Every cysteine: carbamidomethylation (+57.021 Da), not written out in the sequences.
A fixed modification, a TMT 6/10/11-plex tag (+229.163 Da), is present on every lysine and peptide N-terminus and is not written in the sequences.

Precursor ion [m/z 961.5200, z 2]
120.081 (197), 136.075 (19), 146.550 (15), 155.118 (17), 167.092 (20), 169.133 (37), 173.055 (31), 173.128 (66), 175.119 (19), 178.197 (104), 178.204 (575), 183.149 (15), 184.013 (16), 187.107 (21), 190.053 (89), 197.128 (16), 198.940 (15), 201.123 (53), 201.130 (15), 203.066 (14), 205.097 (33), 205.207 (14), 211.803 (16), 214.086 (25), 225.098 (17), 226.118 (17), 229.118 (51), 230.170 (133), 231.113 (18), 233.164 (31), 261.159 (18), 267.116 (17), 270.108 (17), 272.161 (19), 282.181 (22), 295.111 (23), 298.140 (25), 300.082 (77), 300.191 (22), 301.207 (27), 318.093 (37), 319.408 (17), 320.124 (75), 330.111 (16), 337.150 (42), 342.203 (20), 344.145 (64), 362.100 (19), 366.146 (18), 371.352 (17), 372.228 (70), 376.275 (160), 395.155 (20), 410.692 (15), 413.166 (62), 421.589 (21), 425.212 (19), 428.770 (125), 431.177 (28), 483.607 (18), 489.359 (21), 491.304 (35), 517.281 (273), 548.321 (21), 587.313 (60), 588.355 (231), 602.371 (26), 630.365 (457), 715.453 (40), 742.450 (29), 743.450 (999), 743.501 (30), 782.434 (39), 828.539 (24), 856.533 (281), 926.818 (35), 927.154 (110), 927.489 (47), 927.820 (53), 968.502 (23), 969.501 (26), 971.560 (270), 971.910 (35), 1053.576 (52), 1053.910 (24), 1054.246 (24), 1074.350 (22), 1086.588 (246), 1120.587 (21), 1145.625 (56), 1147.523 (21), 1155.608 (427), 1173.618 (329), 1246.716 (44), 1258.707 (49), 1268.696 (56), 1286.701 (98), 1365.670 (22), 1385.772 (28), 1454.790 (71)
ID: ATDLLLDDSLVSLFGN (very strong, 99%)
Modifications: only the fixed ones
Molecular formula: C83[13C]4H141N18[15N]O29
Precursor mass error: +0.4 ppm
Intensity explained: 63%
Bond coverage: 11 of 15
Source protein: Peroxiredoxin-5, mitochondrial (Prdx5, P99029)
Taxon: Mus musculus
Neutral mass: 1921.025 Da
Peptide ends: one end was not made by the enzyme
Order taken from the database: T2-D3, S12-L13, F14-N16
Fragment assignments:
120.081 F immonium
173.055 y_2-NH3
173.128 internal-SL-CO
187.107 internal-VS
201.123 internal-SL
203.066 internal-DS
205.097 internal-FG
229.118 internal-DL
230.170 cleaved tag
233.164 internal-LF-CO
261.159 internal-LF
282.181 internal-SLV-H2O
300.082 internal-DDS-H2O
300.191 internal-SLV
301.207 b_1
318.093 internal-DDS
320.124 y_3-NH3
337.150 y_3
342.203 internal-DLL
344.145 internal-LDD
431.177 internal-LDDS
517.281 b_3
602.371 a_4
630.365 b_4
715.453 a_5
743.450 b_5
828.539 a_6
856.533 b_6
971.560 b_7
1086.588 b_8
1145.625 a_9
1155.608 b_9-H2O
1173.618 b_9
1258.707 a_10
1268.696 b_10-H2O
1286.701 b_10
1385.772 b_11
1454.790 b_12-H2O

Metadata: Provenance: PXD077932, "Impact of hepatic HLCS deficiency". Derived from Mus musculus. Conditions of this sample: run type: fraction series; material: liver; genotype: Hlcs floxed; time: 24 h fasted; tmt mix: eGFP-injected control and iCre-injected Hlcs liver knockout; fraction: 7. enzyme=trypsin. Setup: Orbitrap Fusion Lumos, HCD.